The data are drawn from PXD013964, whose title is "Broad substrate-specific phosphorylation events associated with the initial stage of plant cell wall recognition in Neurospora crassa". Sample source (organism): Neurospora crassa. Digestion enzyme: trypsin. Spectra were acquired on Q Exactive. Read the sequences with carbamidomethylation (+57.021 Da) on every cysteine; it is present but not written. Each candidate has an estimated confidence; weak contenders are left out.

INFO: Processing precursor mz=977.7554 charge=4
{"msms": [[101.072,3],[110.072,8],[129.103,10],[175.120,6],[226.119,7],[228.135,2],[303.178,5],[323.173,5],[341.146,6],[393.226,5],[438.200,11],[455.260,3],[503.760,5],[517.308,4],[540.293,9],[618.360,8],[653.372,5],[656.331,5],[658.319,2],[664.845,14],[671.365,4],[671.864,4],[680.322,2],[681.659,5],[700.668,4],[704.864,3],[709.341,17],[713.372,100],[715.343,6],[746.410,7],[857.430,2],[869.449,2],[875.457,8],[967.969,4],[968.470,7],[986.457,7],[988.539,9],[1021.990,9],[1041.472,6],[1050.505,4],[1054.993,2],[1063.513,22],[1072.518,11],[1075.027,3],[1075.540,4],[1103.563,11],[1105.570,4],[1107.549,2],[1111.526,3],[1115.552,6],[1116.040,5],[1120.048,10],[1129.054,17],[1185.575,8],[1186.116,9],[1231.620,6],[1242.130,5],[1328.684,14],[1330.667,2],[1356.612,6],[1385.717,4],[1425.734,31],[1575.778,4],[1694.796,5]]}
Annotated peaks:
  101.07 imm. Q
  110.07 imm. H
  175.12 y1
  226.12 internal-PQ
  228.14 internal-AGV
  303.18 y2
  323.17 internal-PPQ
  341.15 internal-PQD
  393.23 b4
  438.20 internal-PPQD
  503.76 b9(2+)
  517.31 y4
  540.29 b5
  618.36 y5
  653.37 b6
  656.33 y11-NH3(2+)
  664.85 y11(2+)
  680.32 internal-PPQDLE
  681.66 b20(3+)
  704.86 y12-NH3(2+)
  713.37 y12(2+)
  715.34 b21(3+)
  746.41 y6
  869.45 b8
  875.46 y7
  986.46 b19(2+)
  988.54 y8
  1021.99 b20(2+)
  1063.51 b21-H2O(2+)
  1072.52 b21(2+)
  1103.56 y9
  1105.57 b10
  1120.05 b22-H2O(2+)
  1129.05 b22(2+)
  1185.58 b23(2+)
  1231.62 y10
  1242.13 b24(2+)
  1328.68 y11
  1330.67 b12-H2O
  1425.73 y12
  1575.78 b15
Best candidate: VVGHFISEHVENAGVHSGDATLILPPQDLEQTTIQR
ID confidence: 99%
Share of listed intensity explained: 78%
From protein: Multifunctional protein pyr-3 (pyr-3, Q7S8A6)
Protein's organism: Neurospora crassa
Neutral mass: 3906.992 Da
Order not fixed by the main ion series: V1-H4, S7-E8, E11-V15, H16-D19, T33-I34